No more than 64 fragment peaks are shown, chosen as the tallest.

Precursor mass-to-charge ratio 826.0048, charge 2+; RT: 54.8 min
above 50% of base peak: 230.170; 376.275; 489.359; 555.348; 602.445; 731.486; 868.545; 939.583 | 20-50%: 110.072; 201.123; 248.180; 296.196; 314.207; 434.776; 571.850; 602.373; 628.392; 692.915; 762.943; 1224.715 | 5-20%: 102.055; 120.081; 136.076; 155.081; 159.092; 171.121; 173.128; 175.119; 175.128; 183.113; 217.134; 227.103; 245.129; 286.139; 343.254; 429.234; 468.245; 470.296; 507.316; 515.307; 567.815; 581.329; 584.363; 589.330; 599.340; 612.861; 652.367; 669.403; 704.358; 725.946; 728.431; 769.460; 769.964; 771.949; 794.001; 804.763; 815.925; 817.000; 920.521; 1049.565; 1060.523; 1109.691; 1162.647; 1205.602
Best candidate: ISLLDGLAHEILK[TMT6plex] - 0.99
Modifications: a TMT 6/10/11-plex tag on K13; Formula: C73[13C]4H132N17[15N]O21; Theoretical neutral mass: 1649.9919 Da; Error: +1.9 ppm; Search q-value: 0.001; From protein: Glycolate oxidase iron-sulfur subunit (DQK91_10495, A0A6P1ZFR7); Residues whose order the peaks leave open: none
Annotated peaks:
102.055: immonium E
110.072: immonium H
173.128: a2
183.113: b2-H2O
201.123: b2
230.170: whole tag
286.139: LDG internal
296.196: b3-H2O
314.207: b3
376.275: y1
429.234: SLLD internal
470.296: y6^2+
489.359: y2
555.348: y8^2+
581.329: b6-H2O
599.340: b6
602.445: y3
612.861: y9^2+
669.403: y10^2+
725.946: y11^2+
731.486: y4
769.460: y12^2+
769.964: y12^2+ isotope
817.000: prec-H2O^2+
868.545: y5
920.521: b9
939.583: y6
1049.565: b10
1109.691: y8
1162.647: b11
1224.715: y9

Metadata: In terms of species, the sample is from Oceanidesulfovibrio marinus. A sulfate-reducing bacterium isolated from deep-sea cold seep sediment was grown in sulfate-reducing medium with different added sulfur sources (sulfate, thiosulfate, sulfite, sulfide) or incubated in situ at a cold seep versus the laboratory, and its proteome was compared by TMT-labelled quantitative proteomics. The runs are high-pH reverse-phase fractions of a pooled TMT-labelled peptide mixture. Sample conditions: run type: fraction series; strain: CS1; material: cells. Peptides were generated by digestion with trypsin. The mass spectrometer used was Q Exactive Plus, with HCD as the fragmentation method.